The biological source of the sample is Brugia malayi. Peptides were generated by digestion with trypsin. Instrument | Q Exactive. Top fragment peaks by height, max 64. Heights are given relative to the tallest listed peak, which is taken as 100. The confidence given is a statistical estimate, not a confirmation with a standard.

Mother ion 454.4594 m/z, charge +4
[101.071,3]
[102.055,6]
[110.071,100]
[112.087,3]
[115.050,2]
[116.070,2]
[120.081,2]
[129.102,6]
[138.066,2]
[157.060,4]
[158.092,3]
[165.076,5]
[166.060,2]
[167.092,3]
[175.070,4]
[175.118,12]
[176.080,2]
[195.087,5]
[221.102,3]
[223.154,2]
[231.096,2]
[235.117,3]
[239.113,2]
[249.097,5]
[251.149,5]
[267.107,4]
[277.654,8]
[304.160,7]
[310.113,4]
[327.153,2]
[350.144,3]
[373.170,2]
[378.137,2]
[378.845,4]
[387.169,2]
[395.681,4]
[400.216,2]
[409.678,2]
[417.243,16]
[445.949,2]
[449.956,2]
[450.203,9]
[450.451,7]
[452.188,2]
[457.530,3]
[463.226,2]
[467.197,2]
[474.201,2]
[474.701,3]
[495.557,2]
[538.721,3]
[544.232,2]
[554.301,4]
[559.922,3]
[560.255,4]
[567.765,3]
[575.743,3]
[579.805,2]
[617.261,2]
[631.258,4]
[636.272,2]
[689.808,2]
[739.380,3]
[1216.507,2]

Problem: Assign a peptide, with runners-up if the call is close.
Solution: {"HGDKNEHEEGQHLER": 0.99}

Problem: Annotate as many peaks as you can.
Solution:
* 110.07 = imm. H
* 417.24 = y3
* 175.12 = y1
* 450.20 = parent-17^4
* 277.65 = y4^2
* 304.16 = y2
* 450.45 = parent-17^4+i
* 102.06 = imm. E
* 249.10 = EH-18 internal
* 195.09 = b2
* 251.15 = HL internal
* 554.30 = y4
* 378.85 = y9^3
* 267.11 = EH internal
* 560.26 = y14^3+i
* 631.26 = b11^2
* 310.11 = b3
* 101.07 = imm. Q
* 567.77 = y9^2
* 559.92 = y14^3
* 538.72 = b9^2
* 739.38 = y6
* 158.09 = y1-17
* 167.09 = a2
* 474.70 = b8^2+i
* 112.09 = imm. R-17
* 474.20 = b8^2
* 223.15 = HL-28 internal
* 239.11 = EH-28 internal
* 452.19 = EGQH internal
* 400.22 = y3-17
* 409.68 = b7^2
* 449.96 = parent-18^4